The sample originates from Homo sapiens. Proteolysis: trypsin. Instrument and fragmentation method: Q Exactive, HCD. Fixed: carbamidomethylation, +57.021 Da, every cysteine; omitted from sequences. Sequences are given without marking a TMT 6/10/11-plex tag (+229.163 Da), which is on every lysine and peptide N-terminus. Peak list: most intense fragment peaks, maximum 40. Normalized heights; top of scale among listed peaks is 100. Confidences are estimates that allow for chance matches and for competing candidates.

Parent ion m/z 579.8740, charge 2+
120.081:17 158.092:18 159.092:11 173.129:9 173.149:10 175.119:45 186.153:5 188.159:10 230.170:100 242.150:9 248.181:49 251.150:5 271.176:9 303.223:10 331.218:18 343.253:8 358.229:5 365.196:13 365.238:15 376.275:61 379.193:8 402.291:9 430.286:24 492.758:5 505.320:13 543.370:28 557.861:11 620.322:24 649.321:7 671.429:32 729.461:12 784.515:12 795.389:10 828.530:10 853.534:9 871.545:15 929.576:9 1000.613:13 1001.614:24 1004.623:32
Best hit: TVLQLSLR
Match confidence: firm
Modified residues: only the fixed ones
Formula: C49[13C]4H96N13[15N]O14
Precursor error: -0.0 ppm
Explained intensity: 50%
Backbone bonds with an ion: 7 of 7
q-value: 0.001
Taxon: Homo sapiens
Neutral mass: 1157.733 Da
Order taken from the database: none
Interpreted peaks:
120.081 17 ?
158.092 18 y(1)-NH3
159.092 11 ?
173.129 9 ?
173.149 10 ?
175.119 45 y(1)
186.153 5 ?
188.159 10 ?
230.170 100 cleaved tag
242.150 9 ?
248.181 49 ?
251.150 5 ?
271.176 9 y(2)-NH3
303.223 10 a(1)
331.218 18 b(1)
343.253 8 ?
358.229 5 ?
365.196 13 ?
365.238 15 y(6)++
376.275 61 ?
379.193 8 ?
402.291 9 a(2)
430.286 24 b(2)
492.758 5 ?
505.320 13 ?
543.370 28 b(3)
557.861 11 ?
620.322 24 ?
649.321 7 ?
671.429 32 b(4)
729.461 12 y(6)
784.515 12 b(5)
795.389 10 ?
828.530 10 y(7)
853.534 9 b(6)-H2O
871.545 15 b(6)
929.576 9 ?
1000.613 13 ?
1001.614 24 ?
1004.623 32 ?